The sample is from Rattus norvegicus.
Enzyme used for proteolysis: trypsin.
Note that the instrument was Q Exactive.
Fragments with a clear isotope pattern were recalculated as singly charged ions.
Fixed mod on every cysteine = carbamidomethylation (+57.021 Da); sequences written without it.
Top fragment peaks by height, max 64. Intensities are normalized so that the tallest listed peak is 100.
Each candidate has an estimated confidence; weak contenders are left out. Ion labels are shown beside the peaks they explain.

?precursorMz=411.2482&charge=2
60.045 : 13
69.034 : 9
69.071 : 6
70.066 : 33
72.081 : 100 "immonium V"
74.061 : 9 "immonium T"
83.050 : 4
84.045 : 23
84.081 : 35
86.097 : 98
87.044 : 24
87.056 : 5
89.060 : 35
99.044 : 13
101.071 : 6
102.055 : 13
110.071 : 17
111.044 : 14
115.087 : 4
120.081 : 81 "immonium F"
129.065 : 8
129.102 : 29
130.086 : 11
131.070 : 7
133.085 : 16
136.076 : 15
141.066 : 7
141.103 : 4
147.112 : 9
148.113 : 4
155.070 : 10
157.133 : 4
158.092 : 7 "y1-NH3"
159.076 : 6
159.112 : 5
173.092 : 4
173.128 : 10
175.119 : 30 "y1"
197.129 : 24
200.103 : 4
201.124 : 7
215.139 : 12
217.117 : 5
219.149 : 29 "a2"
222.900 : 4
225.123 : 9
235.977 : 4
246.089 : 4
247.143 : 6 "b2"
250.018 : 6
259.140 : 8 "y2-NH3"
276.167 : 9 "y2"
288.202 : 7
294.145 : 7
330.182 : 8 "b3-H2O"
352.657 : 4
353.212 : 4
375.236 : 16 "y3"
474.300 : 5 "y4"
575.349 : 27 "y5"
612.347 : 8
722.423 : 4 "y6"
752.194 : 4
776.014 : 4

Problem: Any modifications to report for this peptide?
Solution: No modifications to list.

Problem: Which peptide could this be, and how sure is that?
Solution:
1. VFTVVTR: 0.99

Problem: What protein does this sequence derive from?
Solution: Filamin B (Flnb, A0A0G2JXT8), residues 1348 to 1354.

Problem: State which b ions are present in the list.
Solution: b2.